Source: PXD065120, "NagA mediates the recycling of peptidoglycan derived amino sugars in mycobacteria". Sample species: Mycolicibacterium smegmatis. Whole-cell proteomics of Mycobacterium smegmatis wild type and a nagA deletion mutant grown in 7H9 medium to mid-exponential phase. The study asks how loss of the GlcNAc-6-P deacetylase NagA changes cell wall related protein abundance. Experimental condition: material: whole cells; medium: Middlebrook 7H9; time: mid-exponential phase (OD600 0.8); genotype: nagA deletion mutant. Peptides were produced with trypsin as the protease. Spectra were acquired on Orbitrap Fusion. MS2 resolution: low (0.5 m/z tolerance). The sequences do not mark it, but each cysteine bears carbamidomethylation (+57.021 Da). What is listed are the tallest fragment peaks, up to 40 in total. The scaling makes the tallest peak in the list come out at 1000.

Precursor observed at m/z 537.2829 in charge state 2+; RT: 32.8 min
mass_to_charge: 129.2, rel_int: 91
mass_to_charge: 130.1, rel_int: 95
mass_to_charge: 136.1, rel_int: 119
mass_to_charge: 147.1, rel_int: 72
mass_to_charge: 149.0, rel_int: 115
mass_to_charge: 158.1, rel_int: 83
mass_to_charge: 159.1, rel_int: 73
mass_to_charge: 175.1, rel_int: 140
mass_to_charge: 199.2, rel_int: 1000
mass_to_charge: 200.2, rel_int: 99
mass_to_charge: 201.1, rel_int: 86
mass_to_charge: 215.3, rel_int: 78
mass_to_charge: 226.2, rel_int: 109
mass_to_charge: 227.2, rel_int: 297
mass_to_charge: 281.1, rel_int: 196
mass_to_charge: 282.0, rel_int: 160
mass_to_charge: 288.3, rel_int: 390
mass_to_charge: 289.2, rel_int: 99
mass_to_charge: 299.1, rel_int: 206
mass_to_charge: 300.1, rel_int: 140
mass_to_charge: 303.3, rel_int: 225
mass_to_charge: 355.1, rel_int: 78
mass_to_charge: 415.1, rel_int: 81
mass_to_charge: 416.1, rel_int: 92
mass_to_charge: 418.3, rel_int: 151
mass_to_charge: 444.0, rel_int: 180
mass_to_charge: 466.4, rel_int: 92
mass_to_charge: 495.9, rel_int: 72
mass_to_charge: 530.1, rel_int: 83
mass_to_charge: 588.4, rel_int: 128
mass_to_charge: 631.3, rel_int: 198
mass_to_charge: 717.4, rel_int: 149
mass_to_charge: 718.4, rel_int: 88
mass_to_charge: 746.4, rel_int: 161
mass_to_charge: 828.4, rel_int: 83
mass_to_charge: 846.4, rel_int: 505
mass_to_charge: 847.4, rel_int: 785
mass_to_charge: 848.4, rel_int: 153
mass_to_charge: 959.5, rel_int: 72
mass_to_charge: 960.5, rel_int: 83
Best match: LLTDNVDAGR
Posterior probability: 0.99
Modifications: none; Chemical formula: C44H76N14O17; Protein: 3-hydroxybutyryl-CoA dehydrogenase (MSMEG_6791, A0R761); Protein positions: 265-274; Protein's organism: Mycolicibacterium smegmatis; Residues the ladder does not order: N5-V6, A8-G9
Peaks accounted for:
175.1,y1+ +R
303.3,y3+ +AG
418.3,y4+ +D
631.3,y6+ +NV
746.4,y7+ +D
847.4,y8+ +T
960.5,y9+ +L
227.2,b2+ +LL
158.1,y1-NH3+
215.3,y2-NH3+
199.2,a2+
848.4,y8+ isotope